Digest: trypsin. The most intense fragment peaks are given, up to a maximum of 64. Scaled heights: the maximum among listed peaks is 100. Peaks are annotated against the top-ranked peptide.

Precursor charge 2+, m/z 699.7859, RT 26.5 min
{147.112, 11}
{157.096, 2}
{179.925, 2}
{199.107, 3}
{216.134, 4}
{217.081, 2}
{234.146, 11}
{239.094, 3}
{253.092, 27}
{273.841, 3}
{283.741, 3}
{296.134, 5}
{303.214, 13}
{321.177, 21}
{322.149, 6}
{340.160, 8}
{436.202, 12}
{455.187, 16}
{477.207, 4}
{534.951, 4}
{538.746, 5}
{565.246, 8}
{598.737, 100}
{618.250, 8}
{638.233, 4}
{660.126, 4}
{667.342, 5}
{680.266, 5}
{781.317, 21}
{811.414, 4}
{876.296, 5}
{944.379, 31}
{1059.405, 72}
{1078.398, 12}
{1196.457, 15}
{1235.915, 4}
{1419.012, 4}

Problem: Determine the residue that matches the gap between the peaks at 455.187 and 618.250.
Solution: A gap of 163.063 fits tyrosine (Y), residue mass 163.063.

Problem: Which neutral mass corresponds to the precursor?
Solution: 1397.557 Da, which is the difference m/z − 1.00728 multiplied by 2.

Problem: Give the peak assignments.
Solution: 147.112 y1 +K; 234.146 y2 +S; 321.177 y3 +S; 436.202 y4 +D; 565.246 y5 +E; 680.266 y6 +D; 781.317 y7 +T; 944.379 y8 +Y; 1059.405 y9 +D; 1196.457 y10 +H; 598.737 y10^2+; 340.160 b3 +TTH; 455.187 b4 +D; 618.250 b5 +Y; 1078.398 b9; 216.134 y2-H2O; 322.149 b3-H2O; 217.081 TD internal; 253.092 HD internal

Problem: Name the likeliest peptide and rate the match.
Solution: TTHDYTDEDSSK, probability 0.99